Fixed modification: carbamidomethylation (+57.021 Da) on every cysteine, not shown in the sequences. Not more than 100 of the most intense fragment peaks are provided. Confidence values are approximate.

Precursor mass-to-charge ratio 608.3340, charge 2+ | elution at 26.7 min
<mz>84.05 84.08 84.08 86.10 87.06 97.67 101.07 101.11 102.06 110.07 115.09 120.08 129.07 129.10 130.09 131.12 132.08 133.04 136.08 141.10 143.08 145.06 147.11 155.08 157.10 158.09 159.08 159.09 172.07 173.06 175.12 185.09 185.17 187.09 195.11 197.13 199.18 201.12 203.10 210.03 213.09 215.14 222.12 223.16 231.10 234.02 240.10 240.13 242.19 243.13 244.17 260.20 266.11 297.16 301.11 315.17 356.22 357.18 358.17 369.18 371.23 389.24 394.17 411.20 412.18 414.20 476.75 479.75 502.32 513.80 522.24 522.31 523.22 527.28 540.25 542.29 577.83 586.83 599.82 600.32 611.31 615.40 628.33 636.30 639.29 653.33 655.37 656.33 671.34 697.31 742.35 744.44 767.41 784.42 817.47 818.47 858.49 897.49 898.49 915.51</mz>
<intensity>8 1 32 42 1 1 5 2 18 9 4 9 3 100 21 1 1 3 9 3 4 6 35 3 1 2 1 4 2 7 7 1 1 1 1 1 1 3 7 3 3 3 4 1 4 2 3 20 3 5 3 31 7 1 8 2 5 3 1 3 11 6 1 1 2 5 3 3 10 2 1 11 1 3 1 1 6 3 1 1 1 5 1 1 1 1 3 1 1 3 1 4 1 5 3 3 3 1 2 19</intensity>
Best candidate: (+43.01)-EKGNEILELK
Probability correct: 0.99
PTMs: carbamylation on the N-terminus
Theoretical neutral mass: 1214.6507 Da
Precursor mass error: +2.3 ppm
Explained intensity: 66%
Bond coverage: 9 of 9
From protein: Nucleoprotein TPR (TPR, P12270)
Species: Homo sapiens
Order taken from the database: none
Peak assignments: 84.05 [imm E-H2O]; 84.08 [imm K-NH3]; 86.10 [imm L/I]; 87.06 [imm N]; 101.11 [imm K]; 102.06 [imm E]; 129.10 [y1-H2O]; 130.09 [y1-NH3]; 145.06 [a1]; 147.11 [y1]; 173.06 [b1]; 242.19 [y2-H2O]; 260.20 [y2]; 301.11 [int(GNE)]; 356.22 [int(EIL)]; 357.18 [int(NEI)]; 358.17 [b3]; 371.23 [y3-H2O]; 389.24 [y3]; 414.20 [int(GNEI)]; 502.32 [y4]; 513.80 [y9-NH3++]; 522.31 [y9++]; 599.82 [p-NH3++]; 600.32 [p-NH3++ isotope]; 615.40 [y5]; 697.31 [b6-NH3]; 744.44 [y6]; 858.49 [y7]; 898.49 [y8-NH3]; 915.51 [y8]

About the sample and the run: organism=Homo sapiens. Experimental condition: material: lung tissue; clinical group: lung squamous cell carcinoma tumor; method: label-free LC-MS/MS, Q Exactive, basic reversed-phase fractionation; fraction: bRPLC fraction 02. Enzymatic digestion was performed using trypsin. Precursor fragmentation: HCD.